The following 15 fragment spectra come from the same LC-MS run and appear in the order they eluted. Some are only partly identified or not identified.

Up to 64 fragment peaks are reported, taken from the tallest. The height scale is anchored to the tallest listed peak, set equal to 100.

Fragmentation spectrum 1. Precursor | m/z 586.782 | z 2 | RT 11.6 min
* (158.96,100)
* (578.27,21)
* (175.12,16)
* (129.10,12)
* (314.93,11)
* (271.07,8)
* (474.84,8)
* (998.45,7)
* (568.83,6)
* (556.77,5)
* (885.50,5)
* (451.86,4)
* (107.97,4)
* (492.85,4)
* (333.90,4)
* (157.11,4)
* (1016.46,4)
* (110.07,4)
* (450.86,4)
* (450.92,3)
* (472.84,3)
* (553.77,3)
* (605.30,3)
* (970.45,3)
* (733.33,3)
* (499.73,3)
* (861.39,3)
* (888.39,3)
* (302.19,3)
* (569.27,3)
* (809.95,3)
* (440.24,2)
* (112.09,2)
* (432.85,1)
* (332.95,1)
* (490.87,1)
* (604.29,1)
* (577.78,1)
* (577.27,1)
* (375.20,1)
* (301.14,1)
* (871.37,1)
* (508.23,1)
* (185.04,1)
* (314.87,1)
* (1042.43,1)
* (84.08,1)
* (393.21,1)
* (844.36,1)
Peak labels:
m/z 175.12: y1+ +R
m/z 440.24: y3+ +QH
m/z 569.27: y4+ +E
m/z 888.39: y6+ +W[+3.9949]E
m/z 1016.46: y7+ +Q
m/z 604.29: b4+
m/z 733.33: b5+ +E
m/z 861.39: b6+ +Q
m/z 998.45: b7+ +H
m/z 499.73: b7++
m/z 157.11: y1-H2O+
m/z 871.37: y6-NH3+
m/z 844.36: b6-NH3+
m/z 970.45: a7+
m/z 577.78: precursor-H2O++
m/z 578.27: precursor-NH3++
m/z 110.07: imm H
m/z 112.09: imm R-NH3
Shortlist:
1. RQW[+3.9949]EEQHR (90%)
Elemental formula: C48H73N19O16
Bonds covered: 6 of 7
Protein: E3 ubiquitin-protein ligase RNF31 (RNF31, Q96EP0)

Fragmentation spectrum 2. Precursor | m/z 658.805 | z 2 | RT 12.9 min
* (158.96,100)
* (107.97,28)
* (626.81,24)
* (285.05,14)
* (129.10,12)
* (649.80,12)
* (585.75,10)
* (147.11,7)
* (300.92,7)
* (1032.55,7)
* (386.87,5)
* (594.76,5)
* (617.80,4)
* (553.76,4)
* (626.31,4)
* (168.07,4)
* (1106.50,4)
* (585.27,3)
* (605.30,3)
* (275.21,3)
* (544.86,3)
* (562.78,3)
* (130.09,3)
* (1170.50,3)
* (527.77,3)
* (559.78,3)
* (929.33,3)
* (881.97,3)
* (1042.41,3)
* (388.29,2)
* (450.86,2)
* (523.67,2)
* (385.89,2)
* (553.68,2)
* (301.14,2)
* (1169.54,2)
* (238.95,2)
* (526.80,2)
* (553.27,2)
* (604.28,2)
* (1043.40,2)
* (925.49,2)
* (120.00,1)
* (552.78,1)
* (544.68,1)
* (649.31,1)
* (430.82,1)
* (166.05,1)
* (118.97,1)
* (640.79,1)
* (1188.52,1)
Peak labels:
m/z 147.11: y1+ +K
m/z 275.21: y2+ +K
m/z 388.29: y3+ +L
m/z 929.33: b8+
m/z 1042.41: b9+ +L
m/z 1170.50: b10+ +K
m/z 585.75: b10++
m/z 129.10: y1-H2O+
m/z 130.09: y1-NH3+
m/z 1106.50: b10-CH4SO+
m/z 626.81: precursor-CH4SO++
m/z 649.80: precursor-H2O++
Shortlist:
1. M[+15.9949]PAMMAEELKK and a sodium ion in place of a proton (+21.982 Da), position not fixed by the fragments (20%)
2. MPAM[+15.9949]MAEELKK + a sodium ion in place of a proton (+21.982 Da) (site open) (5%)
3. MPAMM[+15.9949]AEELKK, carrying a sodium ion in place of a proton (+21.982 Da) at an undetermined site (5%)
The doubt is over which residue is modified.

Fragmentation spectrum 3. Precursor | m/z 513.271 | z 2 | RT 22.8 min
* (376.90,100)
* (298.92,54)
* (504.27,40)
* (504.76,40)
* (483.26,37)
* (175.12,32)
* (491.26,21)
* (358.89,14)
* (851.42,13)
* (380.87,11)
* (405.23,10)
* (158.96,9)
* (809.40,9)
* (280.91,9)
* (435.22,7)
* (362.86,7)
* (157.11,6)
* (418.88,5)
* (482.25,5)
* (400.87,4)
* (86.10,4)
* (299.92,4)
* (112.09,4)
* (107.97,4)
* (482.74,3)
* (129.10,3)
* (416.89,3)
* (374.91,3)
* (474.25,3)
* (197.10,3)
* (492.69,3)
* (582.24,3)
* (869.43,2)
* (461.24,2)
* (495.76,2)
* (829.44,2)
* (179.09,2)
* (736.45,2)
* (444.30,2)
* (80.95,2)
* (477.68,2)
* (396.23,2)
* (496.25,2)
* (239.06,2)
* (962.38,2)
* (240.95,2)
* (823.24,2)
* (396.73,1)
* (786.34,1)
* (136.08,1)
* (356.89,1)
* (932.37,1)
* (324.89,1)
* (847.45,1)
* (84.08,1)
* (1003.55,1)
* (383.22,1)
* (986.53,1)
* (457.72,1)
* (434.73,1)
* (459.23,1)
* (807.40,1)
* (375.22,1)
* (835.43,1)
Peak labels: none made
Shortlist: unidentified

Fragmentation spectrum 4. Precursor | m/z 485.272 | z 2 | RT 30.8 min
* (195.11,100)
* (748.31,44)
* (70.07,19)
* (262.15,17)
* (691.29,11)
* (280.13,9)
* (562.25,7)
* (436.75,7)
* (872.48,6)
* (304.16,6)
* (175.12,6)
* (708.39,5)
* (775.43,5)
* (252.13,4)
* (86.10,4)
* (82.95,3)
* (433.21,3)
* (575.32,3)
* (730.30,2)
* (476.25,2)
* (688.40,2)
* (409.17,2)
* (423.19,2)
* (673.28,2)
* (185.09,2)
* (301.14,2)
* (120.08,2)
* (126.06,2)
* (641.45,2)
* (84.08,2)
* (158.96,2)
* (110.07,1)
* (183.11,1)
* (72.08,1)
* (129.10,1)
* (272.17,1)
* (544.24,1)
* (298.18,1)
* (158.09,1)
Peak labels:
m/z 175.12: y1+ +R
m/z 262.15: y2+ +S
m/z 476.25: y4+ +VD
m/z 575.32: y5+ +V
m/z 688.40: y6+ +L
m/z 775.43: y7+ +S
m/z 872.48: y8+ +P
m/z 436.75: y8++
m/z 195.11: b2+ +PP
m/z 708.39: b7+
m/z 158.09: y1-NH3+
m/z 185.09: internal-PS
m/z 298.18: internal-PSL
m/z 70.07: imm P
m/z 72.08: imm V
m/z 86.10: imm L/I
Shortlist:
1. PPSLVVDSR (99%)
Elemental formula: C42H72N12O14
Bonds covered: 7 of 8
Protein: E3 ubiquitin-protein ligase RNF31 (RNF31, Q96EP0)
Peptide ends: one end was not made by the enzyme

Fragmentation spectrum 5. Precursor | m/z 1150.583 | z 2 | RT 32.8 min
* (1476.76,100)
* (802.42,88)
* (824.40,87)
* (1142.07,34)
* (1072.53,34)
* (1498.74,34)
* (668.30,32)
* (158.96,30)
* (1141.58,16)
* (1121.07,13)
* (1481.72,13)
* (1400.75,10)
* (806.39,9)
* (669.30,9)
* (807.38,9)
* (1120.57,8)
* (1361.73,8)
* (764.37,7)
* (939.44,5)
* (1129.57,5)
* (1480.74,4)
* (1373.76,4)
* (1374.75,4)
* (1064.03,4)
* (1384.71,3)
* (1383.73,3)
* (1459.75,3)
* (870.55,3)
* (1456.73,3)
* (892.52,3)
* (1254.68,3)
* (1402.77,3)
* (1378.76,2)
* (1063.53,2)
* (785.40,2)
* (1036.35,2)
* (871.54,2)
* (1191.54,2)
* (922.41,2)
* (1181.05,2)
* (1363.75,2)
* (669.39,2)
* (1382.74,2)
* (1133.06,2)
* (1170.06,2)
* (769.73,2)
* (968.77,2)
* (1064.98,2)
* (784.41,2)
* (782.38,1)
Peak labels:
m/z 802.42: y7+
m/z 939.44: y8+ +D[+21.9819]
m/z 669.39: b5+
m/z 1361.73: b12+
m/z 1498.74: b13+ +D[+21.9819]
m/z 1063.53: b19++
m/z 785.40: y7-NH3+
m/z 922.41: y8-NH3+
m/z 807.38: y15-H2O++
m/z 1480.74: b13-H2O+
m/z 1481.72: b13-NH3+
m/z 1141.58: precursor-H2O++
m/z 1142.07: precursor-NH3++
m/z 1064.03: b19++ 13C
Shortlist:
1. YLHVRPQPLAGEDPPAYQAR, carrying a sodium ion in place of a proton (+21.982 Da) at an undetermined site (40%)

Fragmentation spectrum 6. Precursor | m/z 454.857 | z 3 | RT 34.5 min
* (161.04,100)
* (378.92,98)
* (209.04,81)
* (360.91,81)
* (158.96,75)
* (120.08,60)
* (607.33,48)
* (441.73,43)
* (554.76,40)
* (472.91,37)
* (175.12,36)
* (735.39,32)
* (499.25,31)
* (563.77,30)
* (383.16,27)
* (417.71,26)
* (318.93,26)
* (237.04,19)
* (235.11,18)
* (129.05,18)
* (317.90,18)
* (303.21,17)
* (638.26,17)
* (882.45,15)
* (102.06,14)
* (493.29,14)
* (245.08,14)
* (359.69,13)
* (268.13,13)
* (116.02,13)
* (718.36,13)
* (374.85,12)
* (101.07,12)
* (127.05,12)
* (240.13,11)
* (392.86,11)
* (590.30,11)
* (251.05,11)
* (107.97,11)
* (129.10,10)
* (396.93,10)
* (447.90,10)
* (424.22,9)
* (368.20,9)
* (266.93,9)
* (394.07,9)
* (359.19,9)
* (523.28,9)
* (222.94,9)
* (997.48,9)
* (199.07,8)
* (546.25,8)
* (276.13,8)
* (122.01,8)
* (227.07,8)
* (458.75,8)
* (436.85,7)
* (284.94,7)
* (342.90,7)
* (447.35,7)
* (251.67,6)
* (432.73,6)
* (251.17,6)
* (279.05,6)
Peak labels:
m/z 175.12: y1+ +R
m/z 303.21: y2+ +K
m/z 493.29: y3+ +W[+3.9949]
m/z 607.33: y4+ +N
m/z 735.39: y5+ +Q
m/z 368.20: y5++
m/z 882.45: y6+ +F
m/z 441.73: y6++
m/z 997.48: y7+ +D
m/z 499.25: y7++
m/z 563.77: y8++ +E
m/z 638.26: y9++ +C[+45.9877]
m/z 237.04: b2+ +SC[+45.9877]
m/z 590.30: y4-NH3+
m/z 718.36: y5-NH3+
m/z 359.69: y5-NH3++
m/z 554.76: y8-H2O++
m/z 209.04: a2+
m/z 394.07: internal-C[+45.9877]ED
m/z 101.07: imm Q
m/z 102.06: imm E
m/z 120.08: imm F
Shortlist:
1. SC[+45.9877]EDFQNW[+3.9949]KR (40%)

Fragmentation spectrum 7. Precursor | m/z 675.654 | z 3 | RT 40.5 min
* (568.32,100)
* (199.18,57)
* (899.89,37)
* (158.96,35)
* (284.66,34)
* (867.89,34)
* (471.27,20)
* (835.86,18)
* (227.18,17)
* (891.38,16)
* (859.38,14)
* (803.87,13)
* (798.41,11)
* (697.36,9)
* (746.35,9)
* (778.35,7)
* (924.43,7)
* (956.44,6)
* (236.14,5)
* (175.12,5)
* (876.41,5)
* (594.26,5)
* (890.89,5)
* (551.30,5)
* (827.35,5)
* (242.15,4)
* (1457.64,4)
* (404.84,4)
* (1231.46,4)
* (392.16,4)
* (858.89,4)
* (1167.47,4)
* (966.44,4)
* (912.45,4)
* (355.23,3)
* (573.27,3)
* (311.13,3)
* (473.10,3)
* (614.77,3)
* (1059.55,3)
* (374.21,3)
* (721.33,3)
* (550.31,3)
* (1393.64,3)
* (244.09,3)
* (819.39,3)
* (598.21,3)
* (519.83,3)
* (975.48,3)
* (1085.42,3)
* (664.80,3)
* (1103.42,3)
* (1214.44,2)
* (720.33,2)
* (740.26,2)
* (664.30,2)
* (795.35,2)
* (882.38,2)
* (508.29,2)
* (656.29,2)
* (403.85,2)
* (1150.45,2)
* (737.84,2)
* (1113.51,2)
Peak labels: none made
Shortlist: unassigned

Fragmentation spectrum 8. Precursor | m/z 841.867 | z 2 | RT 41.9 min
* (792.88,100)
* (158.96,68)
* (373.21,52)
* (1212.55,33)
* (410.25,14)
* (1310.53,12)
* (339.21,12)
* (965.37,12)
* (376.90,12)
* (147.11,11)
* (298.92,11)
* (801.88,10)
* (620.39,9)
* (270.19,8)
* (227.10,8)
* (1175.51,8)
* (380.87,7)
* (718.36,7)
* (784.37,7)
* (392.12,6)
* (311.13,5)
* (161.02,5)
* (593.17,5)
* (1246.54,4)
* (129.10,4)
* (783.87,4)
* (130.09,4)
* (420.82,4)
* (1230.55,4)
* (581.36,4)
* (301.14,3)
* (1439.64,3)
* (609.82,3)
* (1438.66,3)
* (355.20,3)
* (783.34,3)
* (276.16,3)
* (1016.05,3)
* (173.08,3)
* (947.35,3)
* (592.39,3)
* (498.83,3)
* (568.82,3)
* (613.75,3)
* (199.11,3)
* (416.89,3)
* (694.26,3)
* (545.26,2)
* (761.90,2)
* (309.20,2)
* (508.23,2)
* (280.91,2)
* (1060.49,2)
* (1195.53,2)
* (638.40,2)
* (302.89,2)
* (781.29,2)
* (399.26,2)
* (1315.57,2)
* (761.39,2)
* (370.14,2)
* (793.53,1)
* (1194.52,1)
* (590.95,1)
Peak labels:
m/z 147.11: y1+ +K
m/z 276.16: y2+ +E
m/z 373.21: y3+ +P
m/z 545.26: y5+ +GD
m/z 694.26: y6+ +C[+45.9877]
m/z 781.29: y7+ +S
m/z 965.37: y9+ +PS
m/z 1175.51: y11+ +PL
m/z 1246.54: y12+ +A
m/z 270.19: b2+ +RL
m/z 508.23: b4+ +S[+79.9663]A
m/z 718.36: b6+ +PL
m/z 1310.53: b12+
m/z 129.10: y1-H2O+
m/z 130.09: y1-NH3+
m/z 355.20: y3-H2O+
m/z 947.35: y9-H2O+
m/z 1315.57: y13-H3PO4+
m/z 339.21: b3-H3PO4+
m/z 410.25: b4-H3PO4+
m/z 620.39: b6-H3PO4+
m/z 1212.55: b12-H3PO4+
m/z 1438.66: b14-H3PO4+
m/z 792.88: precursor-H3PO4++
m/z 199.11: internal-PE-CO
m/z 227.10: internal-PE
m/z 593.17: internal-PSSC[+45.9877]GD
Shortlist:
1. RLS[+79.9663]APLPSSC[+45.9877]GDPEK (90%)
Protein: E3 ubiquitin-protein ligase RNF31 (RNF31, Q96EP0)

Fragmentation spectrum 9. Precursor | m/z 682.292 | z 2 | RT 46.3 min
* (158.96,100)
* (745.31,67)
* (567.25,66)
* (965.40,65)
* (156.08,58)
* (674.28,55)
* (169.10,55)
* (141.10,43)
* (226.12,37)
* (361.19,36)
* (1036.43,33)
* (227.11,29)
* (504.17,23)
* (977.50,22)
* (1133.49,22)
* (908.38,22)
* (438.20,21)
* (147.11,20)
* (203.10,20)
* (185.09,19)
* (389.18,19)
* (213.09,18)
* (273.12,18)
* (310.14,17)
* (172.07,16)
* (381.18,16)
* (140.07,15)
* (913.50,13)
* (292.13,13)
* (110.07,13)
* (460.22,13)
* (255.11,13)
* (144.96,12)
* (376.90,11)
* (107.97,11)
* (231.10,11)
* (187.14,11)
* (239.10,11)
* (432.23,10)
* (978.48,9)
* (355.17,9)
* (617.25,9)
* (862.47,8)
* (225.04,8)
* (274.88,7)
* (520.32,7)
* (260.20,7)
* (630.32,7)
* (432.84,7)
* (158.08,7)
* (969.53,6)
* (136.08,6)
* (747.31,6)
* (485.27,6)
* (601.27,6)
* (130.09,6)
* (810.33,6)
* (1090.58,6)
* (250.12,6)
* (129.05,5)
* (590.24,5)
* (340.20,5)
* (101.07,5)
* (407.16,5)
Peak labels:
m/z 156.08: y1+ +H
m/z 227.11: y2+ +A
m/z 355.17: y3+ +Q
m/z 504.17: y4+ +C[+45.9877]
m/z 617.25: y5+ +L
m/z 674.28: y6+ +G
m/z 745.31: y7+ +A
m/z 908.38: y8+ +Y
m/z 965.40: y9+ +G
m/z 1036.43: y10+ +A
m/z 1133.49: y11+ +P
m/z 567.25: y11++
m/z 231.10: b2+ +ET
m/z 213.09: b2-H2O+
m/z 310.14: b3-H2O+
m/z 381.18: b4-H2O+
m/z 438.20: b5-H2O+
m/z 601.27: b6-H2O+
m/z 203.10: a2+
m/z 141.10: internal-PA-CO
m/z 169.10: internal-PA
m/z 226.12: internal-PAG
m/z 292.13: internal-AGY
m/z 389.18: internal-PAGY
m/z 460.22: internal-PAGYA
m/z 101.07: imm Q
m/z 110.07: imm H
m/z 136.08: imm Y
Shortlist:
1. ETPAGYAGLC[+45.9877]QAH (90%)
Protein: E3 ubiquitin-protein ligase RNF31 (RNF31, Q96EP0)

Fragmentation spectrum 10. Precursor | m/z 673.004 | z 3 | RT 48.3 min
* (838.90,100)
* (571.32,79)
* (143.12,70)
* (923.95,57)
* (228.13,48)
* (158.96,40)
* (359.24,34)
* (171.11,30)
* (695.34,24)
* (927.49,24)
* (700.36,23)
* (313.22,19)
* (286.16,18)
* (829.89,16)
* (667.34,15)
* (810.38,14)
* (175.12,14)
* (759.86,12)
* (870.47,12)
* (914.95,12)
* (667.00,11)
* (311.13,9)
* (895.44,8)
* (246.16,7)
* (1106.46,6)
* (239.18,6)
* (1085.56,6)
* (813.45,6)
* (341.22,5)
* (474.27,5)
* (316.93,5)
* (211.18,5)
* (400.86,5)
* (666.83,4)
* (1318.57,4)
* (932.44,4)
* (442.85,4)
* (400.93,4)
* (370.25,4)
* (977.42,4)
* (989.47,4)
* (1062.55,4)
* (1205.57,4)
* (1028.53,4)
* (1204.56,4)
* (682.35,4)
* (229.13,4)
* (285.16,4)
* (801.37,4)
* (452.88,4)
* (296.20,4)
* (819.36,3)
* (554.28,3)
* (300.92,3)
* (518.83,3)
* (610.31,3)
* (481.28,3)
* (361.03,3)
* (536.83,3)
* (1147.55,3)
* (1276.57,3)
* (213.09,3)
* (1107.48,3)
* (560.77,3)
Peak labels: none made
Shortlist: none found

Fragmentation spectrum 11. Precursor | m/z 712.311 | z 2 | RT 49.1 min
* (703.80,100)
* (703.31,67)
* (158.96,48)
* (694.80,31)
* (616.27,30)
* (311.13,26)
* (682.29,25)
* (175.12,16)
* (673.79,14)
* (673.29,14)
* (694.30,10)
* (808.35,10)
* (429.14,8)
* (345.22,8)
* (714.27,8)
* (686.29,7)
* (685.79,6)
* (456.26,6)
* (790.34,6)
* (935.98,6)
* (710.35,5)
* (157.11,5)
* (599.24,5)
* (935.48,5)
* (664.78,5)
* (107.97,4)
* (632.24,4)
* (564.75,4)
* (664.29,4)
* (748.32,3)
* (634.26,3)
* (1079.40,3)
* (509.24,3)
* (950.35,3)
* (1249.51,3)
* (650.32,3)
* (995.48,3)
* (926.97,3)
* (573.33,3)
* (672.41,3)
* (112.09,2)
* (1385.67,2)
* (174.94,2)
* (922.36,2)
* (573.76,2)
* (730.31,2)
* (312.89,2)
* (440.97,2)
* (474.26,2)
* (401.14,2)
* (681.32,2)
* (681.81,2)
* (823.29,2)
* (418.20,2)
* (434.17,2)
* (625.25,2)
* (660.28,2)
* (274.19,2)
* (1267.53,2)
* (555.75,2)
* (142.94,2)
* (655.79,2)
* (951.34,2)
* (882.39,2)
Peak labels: none made
Shortlist: no reliable match

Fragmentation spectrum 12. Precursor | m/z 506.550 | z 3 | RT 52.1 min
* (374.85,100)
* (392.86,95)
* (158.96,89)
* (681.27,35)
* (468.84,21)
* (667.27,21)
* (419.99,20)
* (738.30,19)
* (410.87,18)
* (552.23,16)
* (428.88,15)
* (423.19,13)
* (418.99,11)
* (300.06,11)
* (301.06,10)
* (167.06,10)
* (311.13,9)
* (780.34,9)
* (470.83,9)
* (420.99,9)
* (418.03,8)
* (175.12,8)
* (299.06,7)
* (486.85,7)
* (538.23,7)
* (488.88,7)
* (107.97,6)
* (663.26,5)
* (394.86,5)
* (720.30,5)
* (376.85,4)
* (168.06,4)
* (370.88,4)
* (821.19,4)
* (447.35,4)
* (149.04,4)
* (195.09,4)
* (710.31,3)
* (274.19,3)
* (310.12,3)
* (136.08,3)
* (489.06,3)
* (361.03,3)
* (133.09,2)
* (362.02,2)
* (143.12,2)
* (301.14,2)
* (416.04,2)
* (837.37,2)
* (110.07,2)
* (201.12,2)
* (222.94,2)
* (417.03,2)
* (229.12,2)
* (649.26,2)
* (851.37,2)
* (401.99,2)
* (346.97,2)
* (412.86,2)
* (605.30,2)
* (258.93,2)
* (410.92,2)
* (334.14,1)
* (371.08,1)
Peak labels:
m/z 175.12: y1+ +R
m/z 274.19: y2+ +V
m/z 423.19: y3+ +C[+45.9877]
m/z 552.23: y4+ +E
m/z 681.27: y5+ +E
m/z 780.34: y6+ +V
m/z 851.37: y7+ +A
m/z 195.09: b2+ +HG
m/z 310.12: b3+ +N[+0.9840]
m/z 538.23: b5+ +LD
m/z 667.27: b6+ +E
m/z 334.14: b6++
m/z 738.30: b7+ +A
m/z 837.37: b8+ +V
m/z 663.26: y5-H2O+
m/z 649.26: b6-H2O+
m/z 720.30: b7-H2O+
m/z 710.31: a7+
m/z 110.07: imm H
Shortlist:
1. HGN[+0.9840]LDEAVEEC[+45.9877]VR (90%)
Protein: E3 ubiquitin-protein ligase RNF31 (RNF31, Q96EP0)

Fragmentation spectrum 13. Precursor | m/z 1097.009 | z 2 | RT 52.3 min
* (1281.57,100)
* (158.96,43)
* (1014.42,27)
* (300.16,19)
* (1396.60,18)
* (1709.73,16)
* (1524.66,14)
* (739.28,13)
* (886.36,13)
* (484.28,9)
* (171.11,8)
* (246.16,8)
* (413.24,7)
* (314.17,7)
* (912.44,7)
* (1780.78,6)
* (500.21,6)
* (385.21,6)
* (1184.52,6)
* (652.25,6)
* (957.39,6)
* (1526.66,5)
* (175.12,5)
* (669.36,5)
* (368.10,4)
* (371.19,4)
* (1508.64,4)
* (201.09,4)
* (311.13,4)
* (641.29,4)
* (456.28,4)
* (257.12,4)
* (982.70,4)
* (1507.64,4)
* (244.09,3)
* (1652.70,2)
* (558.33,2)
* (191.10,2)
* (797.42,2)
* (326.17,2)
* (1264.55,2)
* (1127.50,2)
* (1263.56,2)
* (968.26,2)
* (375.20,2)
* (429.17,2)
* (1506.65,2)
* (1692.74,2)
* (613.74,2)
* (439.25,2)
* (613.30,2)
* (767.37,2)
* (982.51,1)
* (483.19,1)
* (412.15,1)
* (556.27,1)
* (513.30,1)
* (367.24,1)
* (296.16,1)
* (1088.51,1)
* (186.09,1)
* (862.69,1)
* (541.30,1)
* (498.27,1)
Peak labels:
m/z 175.12: y1+ +R
m/z 246.16: y2+ +A
m/z 375.20: y3+ +E
m/z 652.25: y5+ +C[+45.9877]Q
m/z 739.28: y6+ +S
m/z 886.36: y7+ +F
m/z 957.39: y8+ +A
m/z 1014.42: y9+ +G
m/z 1127.50: y10+ +L
m/z 1184.52: y11+ +G
m/z 1281.57: y12+ +P
m/z 641.29: y12++
m/z 1396.60: y13+ +D
m/z 1524.66: y14+ +Q
m/z 1652.70: y15+ +Q
m/z 1709.73: y16+ +G
m/z 1780.78: y17+ +A
m/z 171.11: b2+ +VA
m/z 300.16: b3+ +E
m/z 413.24: b4+ +L
m/z 484.28: b5+ +A
m/z 541.30: b6+ +G
m/z 669.36: b7+ +Q
m/z 797.42: b8+ +Q
m/z 912.44: b9+ +D
m/z 1263.56: y12-H2O+
m/z 1264.55: y12-NH3+
m/z 1506.65: y14-H2O+
m/z 1507.64: y14-NH3+
m/z 456.28: a5+
m/z 513.30: a6+
m/z 186.09: internal-GQ
m/z 201.09: internal-AE
m/z 244.09: internal-QD
m/z 257.12: internal-QQ
m/z 296.16: internal-AEL-H2O
m/z 314.17: internal-AEL
m/z 371.19: internal-ELAG
m/z 385.21: internal-AELA
m/z 429.17: internal-GQQD
m/z 1508.64: y14-NH3+ 13C
Shortlist:
1. VAELAGQQDPGLGAFSC[+45.9877]QEAR (90%)
Protein: E3 ubiquitin-protein ligase RNF31 (RNF31, Q96EP0)

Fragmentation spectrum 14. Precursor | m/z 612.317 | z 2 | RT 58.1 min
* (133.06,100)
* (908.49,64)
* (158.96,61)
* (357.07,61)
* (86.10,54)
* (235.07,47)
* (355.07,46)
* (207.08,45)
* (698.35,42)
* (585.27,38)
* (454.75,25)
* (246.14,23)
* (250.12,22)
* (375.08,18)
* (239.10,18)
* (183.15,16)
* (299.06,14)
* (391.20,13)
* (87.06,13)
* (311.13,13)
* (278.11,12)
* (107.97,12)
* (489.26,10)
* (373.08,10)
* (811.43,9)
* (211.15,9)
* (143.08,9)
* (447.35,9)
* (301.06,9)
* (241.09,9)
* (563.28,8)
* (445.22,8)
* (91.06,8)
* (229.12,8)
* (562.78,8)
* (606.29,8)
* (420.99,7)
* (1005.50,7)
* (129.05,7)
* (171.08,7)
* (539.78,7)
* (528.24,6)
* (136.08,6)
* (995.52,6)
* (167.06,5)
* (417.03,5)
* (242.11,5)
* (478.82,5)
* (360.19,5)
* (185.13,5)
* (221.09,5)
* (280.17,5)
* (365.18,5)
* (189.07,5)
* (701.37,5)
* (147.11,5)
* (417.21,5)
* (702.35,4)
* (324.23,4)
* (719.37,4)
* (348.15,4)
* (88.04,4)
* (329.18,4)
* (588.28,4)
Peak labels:
m/z 133.06: y1+ +N
m/z 246.14: y2+ +L
m/z 278.11: b2+ +NY
m/z 391.20: b3+ +L
m/z 606.29: b5+ +NT
m/z 719.37: b6+ +L
m/z 229.12: y2-NH3+
m/z 588.28: b5-H2O+
m/z 701.37: b6-H2O+
m/z 702.35: b6-NH3+
m/z 87.06: a1+
m/z 250.12: a2+
m/z 329.18: internal-LNT
m/z 86.10: imm L/I
m/z 136.08: imm Y
Shortlist:
1. NYLNTLSTALN (99%)
Elemental formula: C53H86N14O19
Bonds covered: 6 of 10
Protein: E3 ubiquitin-protein ligase RNF31 (RNF31, Q96EP0)
Peptide ends: one end was not made by the enzyme

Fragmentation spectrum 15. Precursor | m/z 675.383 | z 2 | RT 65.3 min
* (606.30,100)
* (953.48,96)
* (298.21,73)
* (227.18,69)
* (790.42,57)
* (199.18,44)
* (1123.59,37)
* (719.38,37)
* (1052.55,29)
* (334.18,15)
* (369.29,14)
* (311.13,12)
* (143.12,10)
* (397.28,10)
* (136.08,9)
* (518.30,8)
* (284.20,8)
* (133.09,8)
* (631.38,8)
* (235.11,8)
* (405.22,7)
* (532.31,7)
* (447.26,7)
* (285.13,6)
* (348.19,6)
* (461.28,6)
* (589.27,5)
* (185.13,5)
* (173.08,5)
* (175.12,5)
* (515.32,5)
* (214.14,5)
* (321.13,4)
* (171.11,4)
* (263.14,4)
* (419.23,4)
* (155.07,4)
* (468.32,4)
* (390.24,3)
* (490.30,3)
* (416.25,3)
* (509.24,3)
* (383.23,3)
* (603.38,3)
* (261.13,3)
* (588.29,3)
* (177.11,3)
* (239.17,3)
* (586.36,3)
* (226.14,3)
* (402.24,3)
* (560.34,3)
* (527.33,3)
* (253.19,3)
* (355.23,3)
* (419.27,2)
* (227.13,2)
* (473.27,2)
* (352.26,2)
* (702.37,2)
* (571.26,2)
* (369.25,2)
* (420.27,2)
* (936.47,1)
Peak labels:
m/z 175.12: y1+ +R
m/z 509.24: y4+ +SW[+3.9949]G
m/z 606.30: y5+ +P
m/z 719.38: y6+ +L
m/z 790.42: y7+ +A
m/z 953.48: y8+ +Y
m/z 1052.55: y9+ +V
m/z 1123.59: y10+ +A
m/z 227.18: b2+ +LL
m/z 298.21: b3+ +A
m/z 397.28: b4+ +V
m/z 560.34: b5+ +Y
m/z 631.38: b6+ +A
m/z 588.29: y5-H2O+
m/z 589.27: y5-NH3+
m/z 199.18: a2+
m/z 369.29: a4+
m/z 603.38: a6+
m/z 143.12: internal-AV-CO
m/z 171.11: internal-AV
m/z 185.13: internal-LA
m/z 235.11: internal-YA
m/z 263.14: internal-VY
m/z 284.20: internal-LAV
m/z 334.18: internal-AVY
m/z 348.19: internal-YAL
m/z 447.26: internal-LAVY
m/z 136.08: imm Y
Shortlist:
1. LLAVYALPSW[+3.9949]GR (85%)
Elemental formula: C64H100N16O16
Bonds covered: 8 of 11
Protein: E3 ubiquitin-protein ligase RNF31 (RNF31, Q96EP0)

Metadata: Species of origin: Homo sapiens. Recorded for this sample: strain: HEK293T; material: cells; extract: GST-linear TUBE pulldown, in-gel tryptic digest. Cleavage enzyme: trypsin. The peptide ions were fragmented by HCD; the mass spectrometer was Q Exactive.